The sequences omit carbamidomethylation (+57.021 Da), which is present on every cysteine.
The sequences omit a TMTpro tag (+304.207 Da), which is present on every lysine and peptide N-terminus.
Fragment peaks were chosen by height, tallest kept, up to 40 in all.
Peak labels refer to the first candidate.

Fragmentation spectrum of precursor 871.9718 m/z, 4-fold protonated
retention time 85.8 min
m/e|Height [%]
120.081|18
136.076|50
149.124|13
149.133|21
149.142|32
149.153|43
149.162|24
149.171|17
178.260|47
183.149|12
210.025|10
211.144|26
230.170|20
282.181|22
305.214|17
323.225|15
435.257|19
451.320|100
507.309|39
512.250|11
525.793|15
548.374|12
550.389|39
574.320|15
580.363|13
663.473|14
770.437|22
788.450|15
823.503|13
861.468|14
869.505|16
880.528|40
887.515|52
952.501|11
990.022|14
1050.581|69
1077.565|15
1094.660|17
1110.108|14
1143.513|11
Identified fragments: 451.320 y1 +K; 550.389 y2 +V; 663.473 y3 +L; 823.503 y4 +C; 880.528 y5 +G; 1094.660 y7 +TL; 1077.565 y18²⁺; 507.309 b2 +TT; 788.450 b5 +PPS; 887.515 b6 +V; 1050.581 b7 +Y; 770.437 b5-H2O; 869.505 b6-H2O; 183.149 int PL-CO; 211.144 int PL; 282.181 int PLA; 512.250 int PGSAAQ; 136.076 imm(Y); 305.214 whole tag
Best match: TTPPSVYPLAPGSAAQTNSM[+15.9949]VTLGCLVK
Assignment confidence: fairly high, 90%
Also possible: none found
Mods: oxidation on M20
Formula: C141[13C]14H256N34[15N]4O47S2
Precursor mass error: -0.6 ppm
Share of listed intensity explained: 60%
Bonds covered: 11 of 27
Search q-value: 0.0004
Precursor neutral mass: 3483.858 Da

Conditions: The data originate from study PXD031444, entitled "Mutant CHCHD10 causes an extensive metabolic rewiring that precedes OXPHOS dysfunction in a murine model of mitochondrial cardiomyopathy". Sample source (organism): Mus musculus. Proteins were digested with trypsin. Data were collected with HCD fragmentation on Orbitrap Fusion Lumos.